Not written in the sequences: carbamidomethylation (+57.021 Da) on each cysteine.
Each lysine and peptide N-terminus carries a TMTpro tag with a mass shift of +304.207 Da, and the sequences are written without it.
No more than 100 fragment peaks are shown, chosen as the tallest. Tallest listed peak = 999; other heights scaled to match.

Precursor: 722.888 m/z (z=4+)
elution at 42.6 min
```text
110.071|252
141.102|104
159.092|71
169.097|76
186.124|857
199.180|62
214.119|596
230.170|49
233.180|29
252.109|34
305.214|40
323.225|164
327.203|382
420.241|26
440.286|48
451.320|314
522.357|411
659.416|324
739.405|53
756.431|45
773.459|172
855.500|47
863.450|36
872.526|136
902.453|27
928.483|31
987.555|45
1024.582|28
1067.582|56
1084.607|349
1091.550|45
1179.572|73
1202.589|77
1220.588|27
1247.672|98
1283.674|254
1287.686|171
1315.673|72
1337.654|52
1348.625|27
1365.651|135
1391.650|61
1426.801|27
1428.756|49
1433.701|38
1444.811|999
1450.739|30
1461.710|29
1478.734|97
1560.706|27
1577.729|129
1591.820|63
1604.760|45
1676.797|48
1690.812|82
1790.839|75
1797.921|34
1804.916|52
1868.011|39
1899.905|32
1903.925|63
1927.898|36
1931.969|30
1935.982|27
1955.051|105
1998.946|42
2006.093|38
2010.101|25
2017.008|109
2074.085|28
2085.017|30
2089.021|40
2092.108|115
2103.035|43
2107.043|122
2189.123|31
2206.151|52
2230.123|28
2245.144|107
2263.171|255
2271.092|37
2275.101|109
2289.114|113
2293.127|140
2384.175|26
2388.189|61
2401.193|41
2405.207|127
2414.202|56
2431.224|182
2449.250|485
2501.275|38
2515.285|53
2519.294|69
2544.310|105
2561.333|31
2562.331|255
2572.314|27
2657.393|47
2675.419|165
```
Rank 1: NVIIWGNHSSTQYPDVNHAK (prob. 90%)
Chemical formula: C117[13C]14H200N32[15N]4O37
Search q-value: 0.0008
Protein: Malate dehydrogenase, cytoplasmic (Mdh1, O88989)
Location: 180-199
Protein's organism: Rattus norvegicus
Residues the ladder does not order: N1-Q12
Ion assignments:
522.357 → y(2)
1084.607 → y(7)
659.416 → y(3)
451.320 → y(1)
110.071 → imm. H
773.459 → y(4)
872.526 → y(5)
2017.008 → b(15)
1247.672 → y(8)
159.092 → imm. W
1067.582 → y(7)-NH3
1804.916 → b(13)
855.500 → y(5)-NH3
756.431 → y(4)-NH3
987.555 → y(6)
305.214 → cleaved tag
2230.123 → b(17)

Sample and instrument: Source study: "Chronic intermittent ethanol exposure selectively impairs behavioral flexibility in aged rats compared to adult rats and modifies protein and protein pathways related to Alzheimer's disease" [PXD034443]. Derived from Rattus norvegicus. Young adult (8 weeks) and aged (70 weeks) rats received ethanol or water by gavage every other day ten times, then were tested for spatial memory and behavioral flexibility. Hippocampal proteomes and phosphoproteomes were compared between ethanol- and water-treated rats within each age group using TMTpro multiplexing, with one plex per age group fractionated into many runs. Sample details: material: hippocampus; time: aged (70 weeks old at start); tmt mix: ethanol gavage and water gavage rats; fraction: 9. Proteins were proteolysed with trypsin. For these measurements the instrument was Q Exactive HF.